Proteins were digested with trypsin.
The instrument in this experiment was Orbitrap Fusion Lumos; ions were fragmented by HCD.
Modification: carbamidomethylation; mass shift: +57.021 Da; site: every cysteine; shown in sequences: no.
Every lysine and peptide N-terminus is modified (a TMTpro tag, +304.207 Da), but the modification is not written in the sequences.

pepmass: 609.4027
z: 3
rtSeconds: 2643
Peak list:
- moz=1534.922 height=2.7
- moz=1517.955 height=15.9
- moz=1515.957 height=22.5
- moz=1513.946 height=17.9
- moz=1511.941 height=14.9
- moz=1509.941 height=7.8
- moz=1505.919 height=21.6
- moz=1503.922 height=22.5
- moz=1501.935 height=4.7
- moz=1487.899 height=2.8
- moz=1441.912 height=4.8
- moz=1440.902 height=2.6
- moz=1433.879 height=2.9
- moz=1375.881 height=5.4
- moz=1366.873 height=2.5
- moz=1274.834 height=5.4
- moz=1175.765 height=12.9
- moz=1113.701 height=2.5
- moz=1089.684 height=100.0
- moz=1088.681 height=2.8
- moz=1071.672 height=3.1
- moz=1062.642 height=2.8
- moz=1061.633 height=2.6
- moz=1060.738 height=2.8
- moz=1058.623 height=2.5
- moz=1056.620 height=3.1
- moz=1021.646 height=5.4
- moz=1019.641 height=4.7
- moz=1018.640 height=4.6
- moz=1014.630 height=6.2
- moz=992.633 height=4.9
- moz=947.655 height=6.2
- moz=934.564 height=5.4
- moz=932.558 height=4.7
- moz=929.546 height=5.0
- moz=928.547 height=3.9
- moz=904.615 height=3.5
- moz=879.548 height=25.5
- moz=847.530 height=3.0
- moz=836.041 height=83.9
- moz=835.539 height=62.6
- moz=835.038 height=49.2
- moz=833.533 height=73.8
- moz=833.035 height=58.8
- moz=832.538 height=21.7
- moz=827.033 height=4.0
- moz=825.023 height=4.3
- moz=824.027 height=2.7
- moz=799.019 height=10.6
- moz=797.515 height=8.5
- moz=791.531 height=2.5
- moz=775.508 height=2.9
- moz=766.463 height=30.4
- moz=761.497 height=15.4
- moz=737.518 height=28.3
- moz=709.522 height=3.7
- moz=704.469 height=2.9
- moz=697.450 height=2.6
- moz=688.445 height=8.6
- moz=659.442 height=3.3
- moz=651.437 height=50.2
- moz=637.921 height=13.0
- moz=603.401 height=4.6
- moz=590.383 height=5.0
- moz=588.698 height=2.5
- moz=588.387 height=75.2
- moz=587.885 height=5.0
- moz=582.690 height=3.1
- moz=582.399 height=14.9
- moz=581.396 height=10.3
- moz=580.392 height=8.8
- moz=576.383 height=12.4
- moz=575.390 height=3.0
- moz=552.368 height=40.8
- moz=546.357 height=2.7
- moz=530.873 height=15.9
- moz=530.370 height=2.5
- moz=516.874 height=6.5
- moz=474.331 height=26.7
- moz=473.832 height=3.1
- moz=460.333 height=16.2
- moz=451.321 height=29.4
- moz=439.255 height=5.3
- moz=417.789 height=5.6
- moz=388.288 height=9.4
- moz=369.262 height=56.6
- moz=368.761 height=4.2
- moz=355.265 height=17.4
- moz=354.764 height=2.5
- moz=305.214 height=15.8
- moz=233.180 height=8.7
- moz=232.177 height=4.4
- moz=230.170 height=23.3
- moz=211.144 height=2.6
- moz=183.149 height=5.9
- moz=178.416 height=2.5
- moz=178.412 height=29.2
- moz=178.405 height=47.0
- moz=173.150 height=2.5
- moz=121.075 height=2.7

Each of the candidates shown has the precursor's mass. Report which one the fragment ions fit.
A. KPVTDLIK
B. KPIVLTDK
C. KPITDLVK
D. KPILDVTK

Candidate D, KPILDVTK. Matched b and y ions by option: 8 for A, 11 for B, 11 for C and 20 for D.

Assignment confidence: secure
Peaks accounted for:
451.321	y1
552.368	y2
651.437	y3
766.463	y4
879.548	y5
992.633	y6
1089.684	y7
737.518	b1
369.262	b1++
417.789	b2++
947.655	b3
474.331	b3++
1060.738	b4
530.873	b4++
1175.765	b5
588.387	b5++
1274.834	b6
637.921	b6++
1375.881	b7
688.445	b7++
1071.672	y7-H2O
709.522	a1
603.401	parent-H2O+++
439.255	PILD internal
305.214	whole tag